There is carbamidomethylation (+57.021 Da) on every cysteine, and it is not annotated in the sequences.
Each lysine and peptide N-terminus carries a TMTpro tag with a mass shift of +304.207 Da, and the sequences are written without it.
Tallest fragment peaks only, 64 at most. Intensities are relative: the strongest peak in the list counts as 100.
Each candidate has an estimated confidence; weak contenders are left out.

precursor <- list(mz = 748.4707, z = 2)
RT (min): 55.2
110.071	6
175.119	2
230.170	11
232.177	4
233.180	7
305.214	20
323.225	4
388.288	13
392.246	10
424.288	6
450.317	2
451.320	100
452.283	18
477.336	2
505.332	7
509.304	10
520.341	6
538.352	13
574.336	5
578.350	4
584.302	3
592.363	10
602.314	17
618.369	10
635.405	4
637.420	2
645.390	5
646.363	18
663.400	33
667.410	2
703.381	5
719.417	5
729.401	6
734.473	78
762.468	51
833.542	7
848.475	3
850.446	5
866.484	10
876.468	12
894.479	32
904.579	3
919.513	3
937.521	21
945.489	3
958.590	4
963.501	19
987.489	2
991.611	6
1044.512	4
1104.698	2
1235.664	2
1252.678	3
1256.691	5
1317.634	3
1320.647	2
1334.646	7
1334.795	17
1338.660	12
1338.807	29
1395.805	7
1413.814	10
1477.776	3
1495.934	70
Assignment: SISAVPVSK (confidence 99%)
Theoretical neutral mass: 1494.9267 Da; Precursor error: +0.1 ppm; Intensity explained: 54%; Bonds covered: 8 of 8; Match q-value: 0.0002; Species: Rattus norvegicus
Fragment assignments:
305.214 intact tag
392.246 b1
451.320 y1
477.336 a2
505.332 b2
520.341 y2-H2O
538.352 y2
592.363 b3
635.405 a4
637.420 y3
645.390 b4-H2O
663.400 b4
734.473 y4
762.468 b5
833.542 y5
904.579 y6
958.590 b7
991.611 y7
1104.698 y8
1495.934 parent

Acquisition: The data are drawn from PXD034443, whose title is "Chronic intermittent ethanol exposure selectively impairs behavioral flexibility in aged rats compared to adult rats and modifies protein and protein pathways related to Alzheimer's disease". The sample was prepared from Rattus norvegicus. Recorded for this sample: material: hippocampus; time: aged (70 weeks old at start); tmt mix: ethanol gavage and water gavage rats; fraction: 12. The enzyme used for digestion was trypsin. The experiment used Q Exactive HF as its mass spectrometer.